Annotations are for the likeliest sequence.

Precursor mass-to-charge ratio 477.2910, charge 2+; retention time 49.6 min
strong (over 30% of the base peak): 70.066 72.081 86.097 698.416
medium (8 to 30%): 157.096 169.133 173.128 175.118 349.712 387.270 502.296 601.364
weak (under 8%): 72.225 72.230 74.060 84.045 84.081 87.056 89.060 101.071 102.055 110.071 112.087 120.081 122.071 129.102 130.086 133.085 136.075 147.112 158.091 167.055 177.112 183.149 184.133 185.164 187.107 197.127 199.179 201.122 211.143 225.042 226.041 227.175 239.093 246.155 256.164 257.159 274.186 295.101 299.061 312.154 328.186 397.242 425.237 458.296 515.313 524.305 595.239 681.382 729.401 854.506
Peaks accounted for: {"70.066": "Imm-P", "72.081": "Imm-V", "86.097": "Imm-L/I", "112.087": "Imm-R-NH3", "129.102": "a2", "157.096": "b2", "158.091": "y1-NH3", "169.133": "internal VP-CO", "175.118": "y1", "197.127": "internal VP", "256.164": "b3", "257.159": "y2-NH3", "274.186": "y2", "312.154": "internal PVD", "328.186": "internal VDL", "349.712": "y6++", "387.270": "y3", "425.237": "internal PVDL", "502.296": "y4", "524.305": "internal PVDLV", "601.364": "y5", "698.416": "y6", "854.506": "y8"}
Best match: VGVPVDLVR, 99%
Mods: none
Chemical formula: C43H76N12O12
Calculated mass: 952.5706 Da
Mass error: -3.3 ppm
Explained intensity: 78%
Backbone bonds with an ion: 8 of 8
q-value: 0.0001
From protein: Homoserine dehydrogenase (hom, A0A0K2GJN8)
Position in protein: 34-42
Protein's organism: Nitrospira moscoviensis

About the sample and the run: organism=Nitrospira moscoviensis. Experimental condition: run type: fraction series; strain: M-1; genome: NZ_CP011801.1; material: cells; medium: NOB mineral salts medium with nitrite; setting: membrane bioreactor, steady state; extract: soluble protein fraction, high pH reversed-phase fractionated; fraction: high pH fraction 4. Proteins were cut into peptides with trypsin. Which instrument? Q Exactive.